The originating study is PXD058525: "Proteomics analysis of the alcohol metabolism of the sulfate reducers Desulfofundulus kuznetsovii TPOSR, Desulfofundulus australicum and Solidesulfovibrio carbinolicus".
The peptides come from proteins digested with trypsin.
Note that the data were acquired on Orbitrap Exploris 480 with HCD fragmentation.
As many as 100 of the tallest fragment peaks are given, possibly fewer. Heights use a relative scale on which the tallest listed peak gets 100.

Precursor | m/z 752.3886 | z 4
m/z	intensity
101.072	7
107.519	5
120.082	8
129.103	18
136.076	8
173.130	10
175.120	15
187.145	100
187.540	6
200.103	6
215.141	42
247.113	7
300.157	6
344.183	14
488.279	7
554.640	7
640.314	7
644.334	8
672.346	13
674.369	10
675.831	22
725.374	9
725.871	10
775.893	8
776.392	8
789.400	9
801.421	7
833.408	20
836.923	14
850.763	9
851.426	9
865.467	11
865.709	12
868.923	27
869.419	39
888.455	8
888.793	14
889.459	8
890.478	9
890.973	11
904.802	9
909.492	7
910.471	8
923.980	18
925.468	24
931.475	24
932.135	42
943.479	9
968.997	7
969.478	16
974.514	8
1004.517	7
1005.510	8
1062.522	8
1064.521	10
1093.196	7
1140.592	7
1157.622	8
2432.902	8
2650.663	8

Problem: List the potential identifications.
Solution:
* TIELGEKLDASIADTVANTM[Oxidation]KDWAIER (prob. 99%)

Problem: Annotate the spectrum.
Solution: 187.145 (a2), 215.141 (b2), 869.419 (y15++ isotope), 868.923 (y15++), 925.468 (y16++), 931.475 (y25+++), 675.831 (y11++), 833.408 (y14++), 175.120 (y1), 344.183 (b3), 836.923 (y15-CH4SO++), 888.793 (y24+++ isotope), 725.871 (y12++ isotope), 1064.521 (y8), 674.369 (y5), 789.400 (y6), 850.763 (y23+++), 725.374 (y12++), 776.392 (y13++ isotope), 1157.622 (b11), 775.893 (y13++), 888.455 (y24+++), 488.279 (y4), 1004.517 (y18++), 968.997 (y17++), 1140.592 (b11-NH3), 640.314 (y10++), 300.157 (internal ELG)

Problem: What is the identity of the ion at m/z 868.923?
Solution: You are looking at y15++ at m/z 868.923, which corresponds to the last 15 residues (ADTVANTMKDWAIER), charge 2+.

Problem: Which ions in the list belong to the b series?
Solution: b2, b3 and b11.

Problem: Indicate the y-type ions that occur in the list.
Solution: y1, y4, y5, y6, y8, y10, y11, y12, y13, y14, y15, y16, y17, y18, y23, y24 and y25.

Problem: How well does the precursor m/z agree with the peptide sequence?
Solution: The computed m/z is 752.3827; the error is therefore +7.9 ppm.